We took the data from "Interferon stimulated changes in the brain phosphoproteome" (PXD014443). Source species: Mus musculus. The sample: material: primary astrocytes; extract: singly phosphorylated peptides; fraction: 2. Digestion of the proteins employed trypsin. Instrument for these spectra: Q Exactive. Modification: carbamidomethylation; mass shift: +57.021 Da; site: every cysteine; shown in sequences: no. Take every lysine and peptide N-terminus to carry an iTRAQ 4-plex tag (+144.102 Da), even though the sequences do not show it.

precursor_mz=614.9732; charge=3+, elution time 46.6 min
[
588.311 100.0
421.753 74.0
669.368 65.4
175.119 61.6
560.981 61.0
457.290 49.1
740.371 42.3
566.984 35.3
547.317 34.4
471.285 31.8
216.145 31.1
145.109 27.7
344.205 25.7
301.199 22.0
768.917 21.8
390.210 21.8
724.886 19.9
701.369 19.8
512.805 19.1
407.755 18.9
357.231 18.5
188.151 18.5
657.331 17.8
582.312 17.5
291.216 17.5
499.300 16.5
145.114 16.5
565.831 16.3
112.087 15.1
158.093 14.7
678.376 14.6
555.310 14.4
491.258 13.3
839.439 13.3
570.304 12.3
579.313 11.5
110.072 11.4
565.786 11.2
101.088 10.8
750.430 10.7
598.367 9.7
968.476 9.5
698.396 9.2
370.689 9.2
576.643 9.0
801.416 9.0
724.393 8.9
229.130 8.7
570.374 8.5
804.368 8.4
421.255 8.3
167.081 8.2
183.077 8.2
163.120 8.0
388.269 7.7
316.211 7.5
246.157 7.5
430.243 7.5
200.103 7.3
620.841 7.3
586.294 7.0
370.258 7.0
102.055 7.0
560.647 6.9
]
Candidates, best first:
* AQPKEVM[+15.9949]S[+79.9663]PTGSAR (0.99)
Molecular formula: C68[13C]6H128N21[15N]2O27PS | Precursor error: +1.5 ppm | Protein: RNA-binding protein Musashi homolog 1 (Msi1, Q61474) | Protein positions: 184-197 | Organism: Mus musculus | Measured neutral mass: 1841.898 Da | Order not fixed by the main ion series: P3-K4, M7-S8, G11-S12
Fragment annotation:
[
588.311 100.0 y6+
421.753 74.0 b5++
669.368 65.4 ?
175.119 61.6 y1+
560.981 61.0 ?
457.290 49.1 ?
740.371 42.3 ?
566.984 35.3 ?
547.317 34.4 ?
471.285 31.8 b6++
216.145 31.1 b1+
145.109 27.7 whole tag
344.205 25.7 b2+
301.199 22.0 ?
768.917 21.8 ?
390.210 21.8 y4+
724.886 19.9 ?
701.369 19.8 y12-H3PO4++
512.805 19.1 ?
407.755 18.9 ?
357.231 18.5 b4++
188.151 18.5 a1+
657.331 17.8 y7-H3PO4+
582.312 17.5 p-H3PO4+++
291.216 17.5 ?
499.300 16.5 internal PKE
145.114 16.5 ?
565.831 16.3 ?
112.087 15.1 imm. R-NH3
158.093 14.7 y1-NH3+
678.376 14.6 ?
555.310 14.4 ?
491.258 13.3 y5+
839.439 13.3 ?
570.304 12.3 y6-H2O+
579.313 11.5 b8-H3PO4++
110.072 11.4 ?
565.786 11.2 ?
101.088 10.8 ?
750.430 10.7 ?
598.367 9.7 internal PKEV
968.476 9.5 ?
698.396 9.2 ?
370.689 9.2 ?
576.643 9.0 ?
801.416 9.0 ?
724.393 8.9 ?
229.130 8.7 y2-NH3+
570.374 8.5 ?
804.368 8.4 y8-H3PO4+
421.255 8.3 ?
167.081 8.2 ?
183.077 8.2 ?
163.120 8.0 ?
388.269 7.7 ?
316.211 7.5 a2+
246.157 7.5 y2+
430.243 7.5 ?
200.103 7.3 ?
620.841 7.3 ?
586.294 7.0 ?
370.258 7.0 internal PK
102.055 7.0 imm. E
560.647 6.9 ?
]